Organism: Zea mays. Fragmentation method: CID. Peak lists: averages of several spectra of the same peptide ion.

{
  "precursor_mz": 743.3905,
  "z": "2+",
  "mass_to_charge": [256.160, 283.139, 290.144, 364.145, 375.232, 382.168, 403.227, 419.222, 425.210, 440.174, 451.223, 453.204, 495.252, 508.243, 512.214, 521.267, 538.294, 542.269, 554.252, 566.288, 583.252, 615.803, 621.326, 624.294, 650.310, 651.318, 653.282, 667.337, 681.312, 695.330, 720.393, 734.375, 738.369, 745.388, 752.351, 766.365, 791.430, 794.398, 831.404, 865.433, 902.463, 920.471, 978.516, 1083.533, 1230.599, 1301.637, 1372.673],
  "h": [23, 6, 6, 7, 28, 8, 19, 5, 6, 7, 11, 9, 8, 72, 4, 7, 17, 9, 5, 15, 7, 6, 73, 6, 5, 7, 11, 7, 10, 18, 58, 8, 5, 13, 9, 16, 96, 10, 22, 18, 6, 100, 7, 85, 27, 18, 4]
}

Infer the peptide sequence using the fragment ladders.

A neutral mass of 1484.766 Da follows from the precursor at m/z 743.3905 with charge 2+.

The y-ion series, read from the C-terminus, with a start of 19.018 (water plus a proton):
y 451.223: +432.205 = an open gap
y 508.243: +57.020 = G
y 621.326: +113.083 = L/I
y 720.393: +99.067 = V
y 791.430: +71.037 = A
y 920.471: +129.041 = E
y 1083.533: +163.062 = Y
y 1230.599: +147.066 = F
y 1301.637: +71.038 = A
y 1372.673: +71.036 = A
From the final y ion to the whole peptide (MH+): 113.10 = L/I

b ions: N-terminus first, starting mass one proton (1.007):
b 256.160: +255.153 = a gap (could be R + V, in either order)
b 403.227: +147.067 = F
b 566.288: +163.061 = Y
b 695.330: +129.042 = E
b 766.365: +71.035 = A
b 865.433: +99.068 = V
b 978.516: +113.083 = L/I

From these steps alone: LAAFYEAVLG[432.205]. L = Leu or Ile.

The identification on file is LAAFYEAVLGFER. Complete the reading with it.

432.205 = FER (calculated 432.212)
The whole peptide comes to 1484.766 Da, against 1484.766 measured.

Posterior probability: 0.99
Fragment assignments: 451.223 y3; 508.243 y4; 621.326 y5; 720.393 y6; 791.430 y7; 920.471 y8; 1083.533 y9; 542.269 y9^2+; 1230.599 y10; 615.803 y10^2+; 1301.637 y11; 651.318 y11^2+; 1372.673 y12; 256.160 b3; 403.227 b4; 566.288 b5; 695.330 b6; 766.365 b7; 865.433 b8; 978.516 b9; 902.463 y8-H2O; 375.232 a4; 538.294 a5; 667.337 a6; 738.369 a7; 734.375 p-H2O^2+; 290.144 int. AAF; 364.145 int. YEA; 382.168 int. AFY; 440.174 int. FYE; 453.204 int. AAFY